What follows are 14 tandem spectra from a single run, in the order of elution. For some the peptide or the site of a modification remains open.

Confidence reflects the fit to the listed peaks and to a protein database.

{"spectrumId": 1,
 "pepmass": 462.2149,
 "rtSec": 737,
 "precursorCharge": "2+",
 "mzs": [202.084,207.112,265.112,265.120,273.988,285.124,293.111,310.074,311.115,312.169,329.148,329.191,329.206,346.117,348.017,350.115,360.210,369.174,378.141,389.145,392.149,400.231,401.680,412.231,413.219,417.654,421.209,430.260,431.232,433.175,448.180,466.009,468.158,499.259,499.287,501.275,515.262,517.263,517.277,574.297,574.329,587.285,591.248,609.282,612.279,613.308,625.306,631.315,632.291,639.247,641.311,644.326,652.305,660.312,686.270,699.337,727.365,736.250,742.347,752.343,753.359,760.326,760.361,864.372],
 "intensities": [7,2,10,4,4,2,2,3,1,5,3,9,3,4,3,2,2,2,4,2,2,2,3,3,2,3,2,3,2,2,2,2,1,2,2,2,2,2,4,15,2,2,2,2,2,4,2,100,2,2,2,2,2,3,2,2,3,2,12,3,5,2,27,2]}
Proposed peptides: {"YEGGSTPGR": "secure"}
Molecular formula: C38H58N12O15
Matched intensity: 62%
Protein's organism: Caulobacter vibrioides
Residues the ladder does not order: S5-T6, P7-R9
Fragment ions: 329.19 = y(3) +PGR, 517.28 = y(5) +ST, 574.30 = y(6) +G, 631.32 = y(7) +G, 760.36 = y(8) +E, 293.11 = b(2) +YE, 312.17 = y(3)-17, 412.23 = y(4)-18, 413.22 = y(4)-17, 207.11 = y(4)-17^2+, 499.26 = y(5)-18, 613.31 = y(7)-18, 742.35 = y(8)-18, 389.15 = b(4)-18, 265.12 = a(2), 202.08 = internal GGS

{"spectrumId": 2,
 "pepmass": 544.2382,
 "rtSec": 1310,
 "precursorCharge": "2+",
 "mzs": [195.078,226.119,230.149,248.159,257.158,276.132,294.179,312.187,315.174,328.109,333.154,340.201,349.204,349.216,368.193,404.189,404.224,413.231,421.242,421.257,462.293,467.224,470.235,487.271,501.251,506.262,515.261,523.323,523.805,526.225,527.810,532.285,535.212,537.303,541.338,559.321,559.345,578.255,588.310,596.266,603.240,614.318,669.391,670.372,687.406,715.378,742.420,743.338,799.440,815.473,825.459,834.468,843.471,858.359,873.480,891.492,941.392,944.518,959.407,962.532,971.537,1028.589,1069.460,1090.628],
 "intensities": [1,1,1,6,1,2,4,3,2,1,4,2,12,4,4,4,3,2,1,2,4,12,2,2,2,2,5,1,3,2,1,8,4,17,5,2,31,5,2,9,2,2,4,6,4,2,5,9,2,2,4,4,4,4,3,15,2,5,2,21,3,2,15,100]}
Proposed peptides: {"QTDFEYER": "probable"}
Molecular formula: C47H66N12O18
Matched intensity: 11%
Protein's organism: Caulobacter vibrioides
Residues the ladder does not order: Y6-R8
Fragment ions: 467.22 = y(3) +YER, 596.27 = y(4) +E, 743.34 = y(5) +F, 858.36 = y(6) +D, 959.41 = y(7) +T, 578.26 = y(4)-18, 941.39 = y(7)-18, 328.11 = b(3)-17, 603.24 = b(5)-18

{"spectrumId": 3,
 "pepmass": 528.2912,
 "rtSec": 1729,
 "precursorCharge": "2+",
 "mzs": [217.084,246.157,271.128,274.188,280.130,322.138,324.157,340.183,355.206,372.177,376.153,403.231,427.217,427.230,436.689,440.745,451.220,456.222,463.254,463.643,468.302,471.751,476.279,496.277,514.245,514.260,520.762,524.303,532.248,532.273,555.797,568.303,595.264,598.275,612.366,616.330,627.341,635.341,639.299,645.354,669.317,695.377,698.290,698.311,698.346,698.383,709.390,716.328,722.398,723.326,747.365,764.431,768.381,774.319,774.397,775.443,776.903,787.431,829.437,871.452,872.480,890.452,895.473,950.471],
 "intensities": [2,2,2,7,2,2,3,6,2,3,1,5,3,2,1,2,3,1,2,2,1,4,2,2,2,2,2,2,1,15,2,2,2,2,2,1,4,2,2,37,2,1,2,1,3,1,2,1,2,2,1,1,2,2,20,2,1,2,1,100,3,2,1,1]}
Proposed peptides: {"IAPELEEVR": "secure"}
Molecular formula: C46H78N12O16
Matched intensity: 68%
Protein's organism: Caulobacter vibrioides
Residues the ladder does not order: V8-R9
Fragment ions: 274.19 = y(2) +VR, 403.23 = y(3) +E, 532.27 = y(4) +E, 645.35 = y(5) +L, 774.40 = y(6) +E, 871.45 = y(7) +P, 471.75 = y(8)^2+ +A, 524.30 = b(5), 514.26 = y(4)-18, 627.34 = y(5)-18, 427.23 = y(7)-18^2+, 635.34 = b(6)-18, 372.18 = internal ELE, 598.28 = internal PELEE

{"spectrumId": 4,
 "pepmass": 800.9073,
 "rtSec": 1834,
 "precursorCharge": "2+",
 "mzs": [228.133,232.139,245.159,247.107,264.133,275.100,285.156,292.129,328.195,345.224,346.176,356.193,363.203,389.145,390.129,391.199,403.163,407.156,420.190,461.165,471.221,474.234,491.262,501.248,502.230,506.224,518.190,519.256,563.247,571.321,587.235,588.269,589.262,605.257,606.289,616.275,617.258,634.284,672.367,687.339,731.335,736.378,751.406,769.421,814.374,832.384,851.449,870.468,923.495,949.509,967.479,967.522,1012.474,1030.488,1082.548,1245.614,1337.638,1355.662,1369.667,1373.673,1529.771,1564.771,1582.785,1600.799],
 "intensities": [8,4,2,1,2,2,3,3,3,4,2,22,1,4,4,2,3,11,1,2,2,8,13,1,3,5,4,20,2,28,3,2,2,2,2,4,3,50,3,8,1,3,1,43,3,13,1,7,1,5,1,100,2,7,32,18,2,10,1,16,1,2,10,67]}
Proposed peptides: {"AGVQYDPTPTPEIGR": "secure"}
Molecular formula: C70H109N19O24
Matched intensity: 89%
Protein's organism: Caulobacter vibrioides
Residues the ladder does not order: G2-V3, P11-E12, G14-R15
Fragment ions: 232.14 = y(2) +GR, 345.22 = y(3) +I, 571.32 = y(5) +PE, 672.37 = y(6) +T, 769.42 = y(7) +P, 870.47 = y(8) +T, 967.52 = y(9) +P, 1082.55 = y(10) +D, 1245.61 = y(11) +Y, 1373.67 = y(12) +Q, 687.34 = y(12)^2+, 1529.77 = y(14) +GV, 228.13 = b(3) +AGV, 356.19 = b(4) +Q, 519.26 = b(5) +Y, 634.28 = b(6) +D, 731.34 = b(7) +P, 832.38 = b(8) +T, 1030.49 = b(10) +PT, 1369.67 = b(13) +PEI, 328.20 = y(3)-17, 751.41 = y(7)-18, 949.51 = y(9)-18, 1355.66 = y(12)-18, 501.25 = b(5)-18, 502.23 = b(5)-17, 616.28 = b(6)-18, 617.26 = b(6)-17, 814.37 = b(8)-18, 1012.47 = b(10)-18, 491.26 = a(5), 606.29 = a(6), 1600.80 = p, 264.13 = internal QY-28, 285.16 = internal GVQ, 292.13 = internal QY, 391.20 = internal VQY, 407.16 = internal QYD, 506.22 = internal VQYD

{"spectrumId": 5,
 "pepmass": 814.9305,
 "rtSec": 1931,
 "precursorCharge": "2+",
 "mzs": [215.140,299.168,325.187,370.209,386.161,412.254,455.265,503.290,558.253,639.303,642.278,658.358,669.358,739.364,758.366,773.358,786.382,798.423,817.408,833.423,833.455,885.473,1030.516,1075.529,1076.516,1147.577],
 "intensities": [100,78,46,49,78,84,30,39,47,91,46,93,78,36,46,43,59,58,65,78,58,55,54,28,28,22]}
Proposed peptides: {"AVAGALADQETVIEGGK": "probable"}
Molecular formula: C69H117N19O26
Matched intensity: 16%
Protein's organism: Caulobacter vibrioides
Residues the ladder does not order: A1-G4, L6-A7, Q9-K17
Fragment ions: 1075.53 = y(10), 299.17 = b(4), 370.21 = b(5) +A, 669.36 = b(8) +LAD

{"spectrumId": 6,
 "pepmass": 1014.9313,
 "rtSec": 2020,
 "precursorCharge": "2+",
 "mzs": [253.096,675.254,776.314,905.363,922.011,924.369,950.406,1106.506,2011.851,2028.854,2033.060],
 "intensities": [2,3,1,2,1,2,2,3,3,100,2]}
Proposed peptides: {"HDYMQTFGVDSNADIC[+57.0215]R": "probable"}
Molecular formula: C84H125N25O30S2
Matched intensity: 10%
Protein's organism: Caulobacter vibrioides
Residues the ladder does not order: H1-D2, Y3-Q5, G8-V9, D10-R17
Fragment ions: 950.41 = y(8), 1106.51 = y(10) +GV, 253.10 = b(2) +HD, 675.25 = b(5) +YMQ, 776.31 = b(6) +T, 905.36 = b(7)-18

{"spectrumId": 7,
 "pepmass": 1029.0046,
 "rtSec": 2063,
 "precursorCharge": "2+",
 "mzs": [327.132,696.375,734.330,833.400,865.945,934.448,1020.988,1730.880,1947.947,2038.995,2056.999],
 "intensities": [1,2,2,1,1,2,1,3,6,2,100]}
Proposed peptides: {"YYLNGLYVHTVNEGGETK": "uncertain"}
Fragment ions: 734.33 = y(7), 833.40 = y(8) +V, 934.45 = y(9) +T, 1730.88 = y(16), 865.95 = y(16)^2+, 327.13 = b(2) +YY, 2057.00 = p

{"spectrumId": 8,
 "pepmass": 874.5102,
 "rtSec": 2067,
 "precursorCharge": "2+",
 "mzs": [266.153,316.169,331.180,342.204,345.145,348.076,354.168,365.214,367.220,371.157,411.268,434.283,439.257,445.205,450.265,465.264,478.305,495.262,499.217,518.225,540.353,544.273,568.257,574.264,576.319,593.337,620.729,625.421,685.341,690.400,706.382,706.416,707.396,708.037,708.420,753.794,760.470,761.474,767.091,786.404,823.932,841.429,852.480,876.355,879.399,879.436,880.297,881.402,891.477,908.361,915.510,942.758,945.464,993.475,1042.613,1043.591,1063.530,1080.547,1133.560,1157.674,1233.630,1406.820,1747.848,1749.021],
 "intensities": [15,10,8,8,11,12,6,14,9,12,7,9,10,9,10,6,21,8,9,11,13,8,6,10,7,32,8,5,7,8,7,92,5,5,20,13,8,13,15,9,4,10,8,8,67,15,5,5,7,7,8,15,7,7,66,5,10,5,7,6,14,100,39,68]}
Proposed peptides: {"IDLPPAVPPPPNAPKPK": "probable"}
Molecular formula: C83H134N20O21
Matched intensity: 31%
Protein's organism: Caulobacter vibrioides
Residues the ladder does not order: I1-L3, P5-V7, P8-N12, A13-K17
Fragment ions: 540.35 = y(5), 1042.61 = y(10), 1406.82 = y(14), 342.20 = b(3) +IDL, 439.26 = b(4) +P, 706.42 = b(7) +PAV, 266.15 = internal PPA

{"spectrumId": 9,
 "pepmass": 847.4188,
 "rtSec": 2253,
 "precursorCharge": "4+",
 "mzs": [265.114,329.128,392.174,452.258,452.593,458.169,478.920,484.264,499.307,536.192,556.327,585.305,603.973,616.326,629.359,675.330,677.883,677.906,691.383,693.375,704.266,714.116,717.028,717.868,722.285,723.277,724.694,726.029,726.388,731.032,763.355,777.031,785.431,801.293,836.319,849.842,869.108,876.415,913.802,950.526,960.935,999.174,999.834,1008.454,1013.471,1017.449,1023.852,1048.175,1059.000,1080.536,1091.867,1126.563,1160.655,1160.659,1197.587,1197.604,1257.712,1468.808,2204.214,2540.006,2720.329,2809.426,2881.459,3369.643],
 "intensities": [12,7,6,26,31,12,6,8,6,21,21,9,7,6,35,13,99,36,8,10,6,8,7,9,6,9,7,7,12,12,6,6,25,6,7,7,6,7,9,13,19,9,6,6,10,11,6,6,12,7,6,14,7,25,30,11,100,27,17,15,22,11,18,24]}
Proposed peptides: {"LDYDAAVQHLAPAC[+57.0215]EYTNPPPIGTVHGPAGVR": "secure"}
Molecular formula: C150H228N42O46S
Matched intensity: 58%
Protein's organism: Caulobacter vibrioides
Residues the ladder does not order: D2-Y3, D4-A5, A6-Q8, P12-C14, E15-Y16, P21-I22, G23-V25, P28-R32
Fragment ions: 499.31 = y(5), 556.33 = y(6) +G, 693.38 = y(7) +H, 950.53 = y(10) +GTV, 1160.66 = y(12) +PI, 1257.71 = y(13) +P, 629.36 = y(13)^2+, 677.88 = y(14)^2+ +P, 452.26 = y(14)^3+, 1468.81 = y(15) +N, 785.43 = y(16)^2+ +T, 2809.43 = y(27), 999.17 = y(29)^3+ +DA, 1091.87 = y(31)^3+ +DY, 392.17 = b(3) +LDY, 876.42 = b(8), 1013.47 = b(9) +H, 1126.56 = b(10) +L, 1197.59 = b(11) +A, 763.36 = b(14)^2+ +PAC[+57.0215], 726.39 = y(15)-17^2+, 2720.33 = y(26)-18, 1008.45 = b(18)-17^2+, 329.13 = internal PAC[+57.0215], 458.17 = internal PAC[+57.0215]E, 722.29 = internal PAC[+57.0215]EYT, 452.59 = y(14)^3+ iso1

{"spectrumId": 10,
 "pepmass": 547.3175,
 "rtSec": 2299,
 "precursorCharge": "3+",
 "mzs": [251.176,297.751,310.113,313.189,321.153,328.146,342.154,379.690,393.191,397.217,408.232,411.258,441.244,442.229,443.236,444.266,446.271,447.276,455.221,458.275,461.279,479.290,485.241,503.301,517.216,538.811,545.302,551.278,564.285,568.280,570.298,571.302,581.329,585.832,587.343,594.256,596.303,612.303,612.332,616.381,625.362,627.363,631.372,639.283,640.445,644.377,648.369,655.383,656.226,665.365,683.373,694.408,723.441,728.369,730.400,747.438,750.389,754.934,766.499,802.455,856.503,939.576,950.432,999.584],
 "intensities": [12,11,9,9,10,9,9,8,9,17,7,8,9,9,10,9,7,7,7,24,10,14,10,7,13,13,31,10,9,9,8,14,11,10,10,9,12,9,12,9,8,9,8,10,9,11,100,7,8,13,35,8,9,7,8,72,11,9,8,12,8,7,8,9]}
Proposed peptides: {"LQAEIGAPIVTTVATR": "probable"}
Molecular formula: C72H126N20O23
Matched intensity: 38%
Protein's organism: Caulobacter vibrioides
Residues the ladder does not order: L1-A3, I5-G6, P8-I9, V13-R16
Fragment ions: 446.27 = y(4), 648.37 = y(6) +TT, 747.44 = y(7) +V, 479.29 = y(9)^2+ +PI, 313.19 = b(3) +LQA, 442.23 = b(4) +E, 612.33 = b(6) +IG, 683.37 = b(7) +A, 730.40 = y(7)-17, 939.58 = y(9)-18, 655.38 = y(13)-18^2+, 754.93 = y(15)-18^2+, 665.37 = b(7)-18, 411.26 = internal PIVT

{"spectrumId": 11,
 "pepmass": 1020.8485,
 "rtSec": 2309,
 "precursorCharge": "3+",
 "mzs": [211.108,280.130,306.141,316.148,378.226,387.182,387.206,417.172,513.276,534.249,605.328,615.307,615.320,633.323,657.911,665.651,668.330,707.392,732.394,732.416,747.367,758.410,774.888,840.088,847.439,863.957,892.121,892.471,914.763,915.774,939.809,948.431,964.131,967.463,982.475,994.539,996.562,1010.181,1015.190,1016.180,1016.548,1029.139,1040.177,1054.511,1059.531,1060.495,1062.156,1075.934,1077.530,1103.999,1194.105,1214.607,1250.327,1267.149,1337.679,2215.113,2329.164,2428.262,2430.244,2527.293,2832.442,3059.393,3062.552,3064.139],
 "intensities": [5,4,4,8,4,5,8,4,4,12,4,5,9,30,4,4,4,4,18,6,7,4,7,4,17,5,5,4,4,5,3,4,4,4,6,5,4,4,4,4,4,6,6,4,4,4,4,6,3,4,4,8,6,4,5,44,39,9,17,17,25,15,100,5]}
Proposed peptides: {"EVSAFVVNPSTVQRPNPPTDAQLTAFM[+15.9949]K": "probable"}
Molecular formula: C135H214N36O43S
Matched intensity: 46%
Protein's organism: Caulobacter vibrioides
Residues the ladder does not order: E1-V2, S10-N16, P17-K28
Fragment ions: 668.33 = y(12)^2+, 1059.53 = y(19)^2+, 2215.11 = y(20) +P, 2329.16 = y(21) +N, 2428.26 = y(22) +V, 1214.61 = y(22)^2+, 2527.29 = y(23) +V, 1337.68 = y(24)^2+ +F, 2832.44 = y(26) +SA, 316.15 = b(3) +EVS, 387.18 = b(4) +A, 534.25 = b(5) +F, 633.32 = b(6) +V, 732.39 = b(7) +V, 211.11 = b(2)-18, 615.32 = b(6)-18, 2430.24 = b(23)-18, 605.33 = a(6), 1015.19 = p-17^3+, 306.14 = internal SAF

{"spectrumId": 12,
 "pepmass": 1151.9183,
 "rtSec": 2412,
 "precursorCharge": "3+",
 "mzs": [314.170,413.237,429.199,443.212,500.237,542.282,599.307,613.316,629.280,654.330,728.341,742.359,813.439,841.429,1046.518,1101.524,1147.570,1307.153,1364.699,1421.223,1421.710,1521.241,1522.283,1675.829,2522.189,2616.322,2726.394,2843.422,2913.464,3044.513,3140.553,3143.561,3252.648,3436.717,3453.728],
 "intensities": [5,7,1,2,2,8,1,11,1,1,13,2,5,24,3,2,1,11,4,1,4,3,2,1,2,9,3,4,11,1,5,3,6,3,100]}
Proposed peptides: {"AEIVEADIPNVTIGQEVEIQPEGDPDKTYVGK": "uncertain"}
Fragment ions: 1675.83 = y(15), 1307.15 = y(24)^2+, 2726.39 = y(25) +I, 1421.22 = y(26)^2+ +D, 1521.24 = y(28)^2+ +EA, 3140.55 = y(29) +V, 314.17 = b(3) +AEI, 413.24 = b(4) +V, 542.28 = b(5) +E, 613.32 = b(6) +A, 728.34 = b(7) +D, 841.43 = b(8) +I, 3453.73 = p, 429.20 = internal EADI

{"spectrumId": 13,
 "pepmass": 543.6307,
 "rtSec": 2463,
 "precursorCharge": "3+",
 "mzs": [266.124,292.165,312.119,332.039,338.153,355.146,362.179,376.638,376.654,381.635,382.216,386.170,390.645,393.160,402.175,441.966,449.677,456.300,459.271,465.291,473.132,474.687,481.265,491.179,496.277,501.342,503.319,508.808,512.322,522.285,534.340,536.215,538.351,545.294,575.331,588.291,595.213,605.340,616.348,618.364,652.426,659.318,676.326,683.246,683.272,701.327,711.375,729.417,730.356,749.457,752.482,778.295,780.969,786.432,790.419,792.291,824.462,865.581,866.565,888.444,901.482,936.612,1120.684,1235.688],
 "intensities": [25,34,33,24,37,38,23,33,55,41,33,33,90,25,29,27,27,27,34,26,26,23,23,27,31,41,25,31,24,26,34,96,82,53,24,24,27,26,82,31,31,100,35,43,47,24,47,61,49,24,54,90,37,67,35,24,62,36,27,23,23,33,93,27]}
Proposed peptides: {"MTNIQAAIGLAQLER": "secure"}
Molecular formula: C69H121N21O22S
Matched intensity: 17%
Protein's organism: Caulobacter vibrioides
Residues the ladder does not order: M1-Q5, Q12-R15
Fragment ions: 545.29 = y(4), 616.35 = y(5) +A, 729.42 = y(6) +L, 786.43 = y(7) +G, 588.29 = b(5), 659.32 = b(6) +A, 730.36 = b(7) +A

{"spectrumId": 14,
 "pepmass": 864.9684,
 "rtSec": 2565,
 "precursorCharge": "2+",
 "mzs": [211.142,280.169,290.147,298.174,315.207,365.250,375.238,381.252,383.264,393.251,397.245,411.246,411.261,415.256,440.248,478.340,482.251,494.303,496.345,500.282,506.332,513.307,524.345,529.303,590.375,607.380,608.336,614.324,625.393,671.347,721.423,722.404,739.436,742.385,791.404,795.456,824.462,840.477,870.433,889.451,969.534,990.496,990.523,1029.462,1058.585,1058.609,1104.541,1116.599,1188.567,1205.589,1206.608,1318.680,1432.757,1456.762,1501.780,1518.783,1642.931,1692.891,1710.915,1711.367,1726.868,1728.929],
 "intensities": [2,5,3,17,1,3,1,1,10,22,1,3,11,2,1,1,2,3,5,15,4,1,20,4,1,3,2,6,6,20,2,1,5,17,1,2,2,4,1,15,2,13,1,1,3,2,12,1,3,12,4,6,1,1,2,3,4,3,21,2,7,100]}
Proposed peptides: {"PLSIITNTFAGNPLDR": "secure"}
Molecular formula: C77H125N21O24
Matched intensity: 81%
Protein's organism: Caulobacter vibrioides
Residues the ladder does not order: P1-L2, P13-L14, D15-R16
Fragment ions: 290.15 = y(2) +DR, 500.28 = y(4) +PL, 614.32 = y(5) +N, 671.35 = y(6) +G, 742.39 = y(7) +A, 889.45 = y(8) +F, 990.50 = y(9) +T, 1104.54 = y(10) +N, 1205.59 = y(11) +T, 1318.68 = y(12) +I, 1518.78 = y(14) +SI, 211.14 = b(2) +PL, 298.17 = b(3) +S, 411.26 = b(4) +I, 524.35 = b(5) +I, 625.39 = b(6) +T, 739.44 = b(7) +N, 840.48 = b(8) +T, 1058.59 = b(10) +FA, 1188.57 = y(11)-17, 1501.78 = y(14)-17, 280.17 = b(3)-18, 393.25 = b(4)-18, 506.33 = b(5)-18, 607.38 = b(6)-18, 721.42 = b(7)-18, 722.40 = b(7)-17, 969.53 = b(9)-18, 383.26 = a(4), 496.35 = a(5), 1728.93 = p, 415.26 = internal SIIT

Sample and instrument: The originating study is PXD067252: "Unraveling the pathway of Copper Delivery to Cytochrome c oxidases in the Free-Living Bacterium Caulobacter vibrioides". Species sampled: Caulobacter vibrioides NA1000. Sample details: strain: NA1000; material: whole cells. The digesting enzyme was trypsin. The data come from timsTOF Pro.